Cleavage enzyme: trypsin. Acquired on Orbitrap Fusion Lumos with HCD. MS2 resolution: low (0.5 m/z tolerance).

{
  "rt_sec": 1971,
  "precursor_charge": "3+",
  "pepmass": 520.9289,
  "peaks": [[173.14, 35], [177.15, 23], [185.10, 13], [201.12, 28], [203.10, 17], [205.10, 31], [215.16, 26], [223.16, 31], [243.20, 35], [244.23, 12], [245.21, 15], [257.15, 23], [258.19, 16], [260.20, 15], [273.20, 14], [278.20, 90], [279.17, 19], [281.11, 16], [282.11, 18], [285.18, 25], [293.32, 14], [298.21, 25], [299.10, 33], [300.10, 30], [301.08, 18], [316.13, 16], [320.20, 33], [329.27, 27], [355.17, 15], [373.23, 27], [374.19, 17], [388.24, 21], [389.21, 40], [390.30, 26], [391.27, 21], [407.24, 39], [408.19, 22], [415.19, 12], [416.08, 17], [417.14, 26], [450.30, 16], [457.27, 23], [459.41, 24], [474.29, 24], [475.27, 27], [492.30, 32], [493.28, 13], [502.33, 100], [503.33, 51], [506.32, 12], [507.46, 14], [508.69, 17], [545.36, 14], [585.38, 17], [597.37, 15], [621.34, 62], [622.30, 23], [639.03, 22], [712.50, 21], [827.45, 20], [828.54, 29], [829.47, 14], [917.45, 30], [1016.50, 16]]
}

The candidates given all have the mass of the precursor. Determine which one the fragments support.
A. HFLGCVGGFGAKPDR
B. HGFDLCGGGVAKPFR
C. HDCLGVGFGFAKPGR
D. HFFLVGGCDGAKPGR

D; HFFLVGGCDGAKPGR.

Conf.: near certain, 98%
Assignments: 215.16 y2-NH3 | 257.15 a2 | 273.20 b4^2+ | 285.18 b2 | 293.32 y6^2+ | 329.27 y3 | 457.27 y4 | 459.41 y10^2+ | 545.36 b4 | 585.38 y6 | 639.03 y13^2+ | 712.50 y14^2+ | 917.45 y10 | 1016.50 y11